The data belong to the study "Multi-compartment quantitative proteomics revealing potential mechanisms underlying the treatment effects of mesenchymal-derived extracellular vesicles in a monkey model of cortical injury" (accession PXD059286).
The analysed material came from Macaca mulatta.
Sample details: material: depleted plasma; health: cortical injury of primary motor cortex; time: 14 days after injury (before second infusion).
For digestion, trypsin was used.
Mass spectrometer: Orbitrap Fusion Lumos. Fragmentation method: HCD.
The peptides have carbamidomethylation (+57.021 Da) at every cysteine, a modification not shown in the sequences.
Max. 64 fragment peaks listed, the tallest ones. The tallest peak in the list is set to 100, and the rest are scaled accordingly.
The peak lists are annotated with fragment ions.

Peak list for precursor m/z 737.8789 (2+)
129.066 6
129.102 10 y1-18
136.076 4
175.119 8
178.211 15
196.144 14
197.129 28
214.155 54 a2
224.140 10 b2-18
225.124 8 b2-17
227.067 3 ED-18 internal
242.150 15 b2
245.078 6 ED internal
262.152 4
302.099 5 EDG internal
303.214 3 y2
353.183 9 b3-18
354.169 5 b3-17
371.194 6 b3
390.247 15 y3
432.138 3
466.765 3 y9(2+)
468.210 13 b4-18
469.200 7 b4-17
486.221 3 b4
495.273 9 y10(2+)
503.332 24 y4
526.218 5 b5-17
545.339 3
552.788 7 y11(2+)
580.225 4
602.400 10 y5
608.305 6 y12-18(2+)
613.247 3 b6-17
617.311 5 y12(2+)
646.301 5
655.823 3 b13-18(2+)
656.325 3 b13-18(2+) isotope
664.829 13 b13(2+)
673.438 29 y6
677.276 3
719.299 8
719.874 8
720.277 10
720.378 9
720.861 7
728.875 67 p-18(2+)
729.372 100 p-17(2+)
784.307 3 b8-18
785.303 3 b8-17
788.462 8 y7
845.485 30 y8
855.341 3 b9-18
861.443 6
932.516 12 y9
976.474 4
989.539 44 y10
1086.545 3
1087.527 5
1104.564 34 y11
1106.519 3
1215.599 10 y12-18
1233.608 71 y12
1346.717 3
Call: QIEDGSGDAVLSRK
Estimated confidence: 0.99
Also possible: none
Precursor error: +0.6 ppm | Share of listed intensity explained: 80% | Bonds covered: 12 of 13 | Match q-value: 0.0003